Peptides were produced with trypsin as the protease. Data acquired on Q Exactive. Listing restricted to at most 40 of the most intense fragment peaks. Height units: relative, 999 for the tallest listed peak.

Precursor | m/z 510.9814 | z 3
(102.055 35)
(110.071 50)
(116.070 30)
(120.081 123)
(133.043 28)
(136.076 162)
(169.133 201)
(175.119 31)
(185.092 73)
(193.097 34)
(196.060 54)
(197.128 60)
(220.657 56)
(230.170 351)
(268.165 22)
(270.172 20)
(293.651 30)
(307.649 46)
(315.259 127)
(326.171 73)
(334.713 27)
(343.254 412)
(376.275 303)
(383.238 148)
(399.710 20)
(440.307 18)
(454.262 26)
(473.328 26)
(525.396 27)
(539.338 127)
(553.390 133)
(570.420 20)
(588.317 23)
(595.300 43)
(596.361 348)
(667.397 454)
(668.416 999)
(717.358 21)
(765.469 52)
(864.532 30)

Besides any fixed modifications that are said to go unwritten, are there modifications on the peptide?
Yes. Mods: a TMT 6/10/11-plex tag on the N-terminus and a TMT 6/10/11-plex tag on K10.

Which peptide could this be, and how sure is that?
[TMT6plex]-IPLDPVAGYK[TMT6plex]
Confidence: firm, 99%

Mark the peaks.
136.076 = immonium Y; 169.133 = int. PV-CO; 197.128 = int. PV; 230.170 = intact tag; 268.165 = int. PVA; 270.172 = y2++; 315.259 = a1; 326.171 = int. PLD; 343.254 = b1; 376.275 = y1; 440.307 = b2; 525.396 = a3; 539.338 = y2; 553.390 = b3; 596.361 = y3; 667.397 = y4; 668.416 = b4; 765.469 = b5; 864.532 = b6

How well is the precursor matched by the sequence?
Calculation gives m/z 510.9814, hence an error of 0.0 ppm.

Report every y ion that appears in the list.
y1, y2, y3 and y4.